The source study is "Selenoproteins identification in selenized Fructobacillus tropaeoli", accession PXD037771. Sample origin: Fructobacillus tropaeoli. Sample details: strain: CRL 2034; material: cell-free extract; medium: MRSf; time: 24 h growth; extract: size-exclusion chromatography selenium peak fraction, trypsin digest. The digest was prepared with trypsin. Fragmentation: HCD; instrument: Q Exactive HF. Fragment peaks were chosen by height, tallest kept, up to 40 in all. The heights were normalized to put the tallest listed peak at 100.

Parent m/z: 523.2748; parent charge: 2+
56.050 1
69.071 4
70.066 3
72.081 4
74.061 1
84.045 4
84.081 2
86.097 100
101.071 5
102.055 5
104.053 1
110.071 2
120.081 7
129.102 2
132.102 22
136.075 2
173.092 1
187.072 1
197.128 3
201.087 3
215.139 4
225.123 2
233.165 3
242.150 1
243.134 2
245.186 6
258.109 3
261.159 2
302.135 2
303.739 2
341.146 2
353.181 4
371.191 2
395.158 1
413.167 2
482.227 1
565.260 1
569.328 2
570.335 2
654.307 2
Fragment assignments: imm(T) (74.061), imm(E-H2O) (84.045), imm(L/I) (86.097), imm(Q) (101.071), a1 (102.055), y1 (132.102), TA internal (173.092), AE internal (201.087), a2 (215.139), b2-H2O (225.123), IQ internal (242.150), b2 (243.134), y2 (245.186), QE internal (258.109), ETA internal (302.135), b3-H2O (353.181), b3 (371.191), b4-H2O (482.227), b6-H2O (654.307)
Plausible peptides:
- EIQETAEIL - 0.95
Elemental formula: C45H76N10O18
Precursor mass error: +1.1 ppm
Share of listed intensity explained: 77%
Protein: ATP-binding subunit ClpA (ClpA) (FTRO_0080070, A0A3F3H4L1)
Position in protein: 112-120
Protein's organism: Fructobacillus tropaeoli
Stretches of unproven order: E1-I2, E4-E7